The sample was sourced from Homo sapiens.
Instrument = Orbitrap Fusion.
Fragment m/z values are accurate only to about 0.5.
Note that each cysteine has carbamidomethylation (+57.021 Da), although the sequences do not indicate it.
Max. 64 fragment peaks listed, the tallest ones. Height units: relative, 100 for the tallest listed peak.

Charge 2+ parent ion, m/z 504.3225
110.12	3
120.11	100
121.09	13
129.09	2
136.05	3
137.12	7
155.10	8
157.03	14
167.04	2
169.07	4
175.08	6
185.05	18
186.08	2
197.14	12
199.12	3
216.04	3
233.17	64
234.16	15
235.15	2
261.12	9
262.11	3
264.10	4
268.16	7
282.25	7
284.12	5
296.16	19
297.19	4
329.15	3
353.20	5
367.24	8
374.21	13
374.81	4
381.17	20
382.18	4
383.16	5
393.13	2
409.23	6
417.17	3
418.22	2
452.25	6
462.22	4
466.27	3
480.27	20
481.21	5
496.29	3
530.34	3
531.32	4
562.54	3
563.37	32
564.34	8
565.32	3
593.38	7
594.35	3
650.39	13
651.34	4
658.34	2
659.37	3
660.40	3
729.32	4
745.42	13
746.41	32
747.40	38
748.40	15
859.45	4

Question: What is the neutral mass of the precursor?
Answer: Multiplying (m/z − 1.00728) by 2 gives a neutral mass of 1006.630 Da.

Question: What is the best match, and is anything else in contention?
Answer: FLPSPVVIK(+8)
How sure: 99%

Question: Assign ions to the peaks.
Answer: 137.12 = y1-H2O+; 155.10 = y1+; 233.17 = a2+; 261.12 = b2+; 268.16 = y2+; 367.24 = y3+; 374.21 = y7++; 417.17 = a4+; 466.27 = y4+; 563.37 = y5+; 564.34 = y5+ isotope; 650.39 = y6+; 651.34 = y6+ isotope; 747.40 = y7+; 748.40 = y7+ isotope

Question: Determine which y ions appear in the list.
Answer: y1, y2, y3, y4, y5, y6 and y7.

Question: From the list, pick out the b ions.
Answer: b2.

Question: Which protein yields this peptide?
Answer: Cullin-3 (CUL3, Q13618), residues 734 to 742.

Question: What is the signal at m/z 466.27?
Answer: Identity of m/z 466.27: y4+ - the last 4 residues (VVIK), charge 1+.